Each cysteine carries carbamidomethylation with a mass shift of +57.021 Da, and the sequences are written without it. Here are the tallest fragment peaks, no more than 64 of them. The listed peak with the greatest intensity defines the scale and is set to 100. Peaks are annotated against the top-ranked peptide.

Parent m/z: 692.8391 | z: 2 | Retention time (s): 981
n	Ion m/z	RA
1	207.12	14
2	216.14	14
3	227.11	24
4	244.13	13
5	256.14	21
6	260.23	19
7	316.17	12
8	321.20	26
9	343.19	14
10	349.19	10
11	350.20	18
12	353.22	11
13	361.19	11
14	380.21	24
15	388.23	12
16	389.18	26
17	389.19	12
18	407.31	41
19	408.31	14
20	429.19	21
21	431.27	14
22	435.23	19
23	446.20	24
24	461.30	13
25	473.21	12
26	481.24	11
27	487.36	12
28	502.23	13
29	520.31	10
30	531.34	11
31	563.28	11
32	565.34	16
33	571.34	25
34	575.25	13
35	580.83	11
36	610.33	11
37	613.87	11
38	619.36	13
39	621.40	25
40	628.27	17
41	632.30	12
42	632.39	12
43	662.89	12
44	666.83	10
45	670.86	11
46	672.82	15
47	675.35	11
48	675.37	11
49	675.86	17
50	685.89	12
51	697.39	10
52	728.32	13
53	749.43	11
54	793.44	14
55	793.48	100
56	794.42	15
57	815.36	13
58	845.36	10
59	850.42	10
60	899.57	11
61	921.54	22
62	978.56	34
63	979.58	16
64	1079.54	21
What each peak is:
m/z 260.23: y(2)
m/z 407.31: y(3)
m/z 621.40: y(5)
m/z 793.48: y(7)
m/z 921.54: y(8)
m/z 461.30: y(8)^2
m/z 978.56: y(9)
m/z 571.34: y(10)^2
m/z 244.13: b(2)
m/z 227.11: b(2)-NH3
m/z 389.18: b(3)-H2O
m/z 446.20: b(4)-H2O
m/z 575.25: b(5)-NH3
m/z 675.35: b(6)-H2O
m/z 216.14: a(2)
m/z 408.31: y(3) M+1
m/z 794.42: y(7) M+1
m/z 979.58: y(9) M+1
First choice: ENYGQTADVFLK
Conf.: 99%
Mods: none
Theoretical neutral mass: 1383.6670 Da
Precursor mass error: -2.5 ppm
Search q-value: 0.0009
Measured neutral mass: 1383.664 Da
Order taken from the database: E1-N2, T6-A7, D8-V9, L11-K12

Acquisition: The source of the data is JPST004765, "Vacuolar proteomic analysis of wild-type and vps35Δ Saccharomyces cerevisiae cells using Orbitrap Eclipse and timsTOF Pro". Organism of origin: Saccharomyces cerevisiae. Sample conditions: strain: BY4741; material: isolated vacuoles; genotype: vps35 deletion; time: stationary phase. Protein cleavage by trypsin. Low-resolution MS/MS; allow 0.5 m/z on fragment masses.